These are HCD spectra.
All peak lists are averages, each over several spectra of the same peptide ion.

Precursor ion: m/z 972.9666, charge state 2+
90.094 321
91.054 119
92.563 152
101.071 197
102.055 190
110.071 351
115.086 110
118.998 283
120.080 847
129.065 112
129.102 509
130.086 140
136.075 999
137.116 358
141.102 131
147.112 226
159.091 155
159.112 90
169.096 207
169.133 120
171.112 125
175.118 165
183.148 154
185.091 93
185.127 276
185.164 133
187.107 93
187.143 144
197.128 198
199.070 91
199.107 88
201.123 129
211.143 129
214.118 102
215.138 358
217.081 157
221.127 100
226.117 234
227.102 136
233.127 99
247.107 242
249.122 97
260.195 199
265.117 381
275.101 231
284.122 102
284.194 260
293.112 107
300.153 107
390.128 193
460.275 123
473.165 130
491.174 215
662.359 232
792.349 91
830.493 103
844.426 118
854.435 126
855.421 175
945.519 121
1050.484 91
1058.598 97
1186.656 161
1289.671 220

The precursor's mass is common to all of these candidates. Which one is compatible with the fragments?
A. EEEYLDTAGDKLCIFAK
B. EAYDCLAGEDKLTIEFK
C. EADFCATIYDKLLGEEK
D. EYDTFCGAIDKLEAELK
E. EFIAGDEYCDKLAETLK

D, i.e. EYDTFCGAIDKLEAELK.

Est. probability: 99%
Fragment matches: a1 at 102.06; F immonium at 120.08; y1-H2O at 129.10; y1-NH3 at 130.09; Y immonium at 136.08; y1 at 147.11; y2 at 260.20; a2 at 265.12; b2-H2O at 275.10; b2 at 293.11; int AID at 300.15; b3-H2O at 390.13; y4 at 460.28; b4-H2O at 491.17; y7 at 830.49; y8 at 945.52; y9 at 1058.60; y11 at 1186.66; y12 at 1289.67